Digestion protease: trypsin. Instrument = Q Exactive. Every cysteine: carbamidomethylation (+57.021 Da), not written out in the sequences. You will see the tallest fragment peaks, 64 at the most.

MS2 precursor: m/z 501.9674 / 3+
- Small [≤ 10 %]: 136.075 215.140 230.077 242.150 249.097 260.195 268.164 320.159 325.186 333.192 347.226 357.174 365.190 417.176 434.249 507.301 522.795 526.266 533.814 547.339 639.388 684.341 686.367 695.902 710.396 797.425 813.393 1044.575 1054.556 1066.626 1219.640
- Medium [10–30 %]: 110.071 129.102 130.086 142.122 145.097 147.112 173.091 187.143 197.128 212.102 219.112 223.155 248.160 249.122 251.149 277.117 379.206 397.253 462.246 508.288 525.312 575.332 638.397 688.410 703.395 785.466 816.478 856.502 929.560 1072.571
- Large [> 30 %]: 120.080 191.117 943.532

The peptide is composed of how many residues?
It contains 13 residues.

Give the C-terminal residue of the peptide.
It is lysine (K).

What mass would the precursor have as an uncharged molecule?
1502.880 Da, which is the difference m/z − 1.00728 multiplied by 3.

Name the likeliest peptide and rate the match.
1. LPNLHLIQLDVTK: 99%

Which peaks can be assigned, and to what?
y1 147.112
y2 248.160
y3 347.226
y6 703.395
y7 816.478
y9 1066.626
y9++ 533.814
y12++ 695.902
b3 325.186
b5 575.332
b6 688.410
b8 929.560
y1-H2O 129.102
y1-NH3 130.086
y6-NH3 686.367
int(QLD) 357.174
int(NLH) 365.190
int(PNLH) 462.246
Imm-H 110.071
Probably mixed in: ITAFESAFLQHIK (3+), giving b2 215.140, y2 260.195, y3 397.253, y4 525.312, y5 638.397, y6 785.466, y7 856.502, y8 943.532, y9 1072.571, y10 1219.640